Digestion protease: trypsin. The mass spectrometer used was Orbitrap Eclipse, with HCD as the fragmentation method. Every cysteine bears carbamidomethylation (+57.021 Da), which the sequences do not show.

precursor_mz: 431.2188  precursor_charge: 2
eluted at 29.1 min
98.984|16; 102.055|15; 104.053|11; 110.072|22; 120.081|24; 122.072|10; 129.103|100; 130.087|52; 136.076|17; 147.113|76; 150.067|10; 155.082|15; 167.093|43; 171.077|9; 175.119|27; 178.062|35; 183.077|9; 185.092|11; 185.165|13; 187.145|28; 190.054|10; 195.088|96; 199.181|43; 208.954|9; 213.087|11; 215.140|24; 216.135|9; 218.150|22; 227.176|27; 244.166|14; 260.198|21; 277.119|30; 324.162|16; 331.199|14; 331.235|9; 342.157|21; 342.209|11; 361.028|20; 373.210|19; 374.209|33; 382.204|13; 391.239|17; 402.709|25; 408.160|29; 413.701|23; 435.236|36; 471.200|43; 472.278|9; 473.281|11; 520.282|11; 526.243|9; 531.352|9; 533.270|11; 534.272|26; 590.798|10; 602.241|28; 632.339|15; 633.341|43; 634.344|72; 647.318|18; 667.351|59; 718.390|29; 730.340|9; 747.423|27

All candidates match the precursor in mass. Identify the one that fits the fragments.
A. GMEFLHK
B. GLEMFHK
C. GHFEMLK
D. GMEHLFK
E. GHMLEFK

Candidate C. In terms of matched b and y ions, the counts are 2 for A, 2 for B, 10 for C, 2 for D and 4 for E.

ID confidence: 99%
Annotated peaks: 102.055 is imm(E), 104.053 is imm(M), 110.072 is imm(H), 120.081 is imm(F), 129.103 is y1-H2O, 130.087 is y1-NH3, 147.113 is y1, 167.093 is a2, 195.088 is b2, 260.198 is y2, 342.157 is b3, 374.209 is y3-NH3, 391.239 is y3, 402.709 is y6++, 408.160 is internal FEM, 471.200 is b4, 520.282 is y4, 602.241 is b5, 667.351 is y5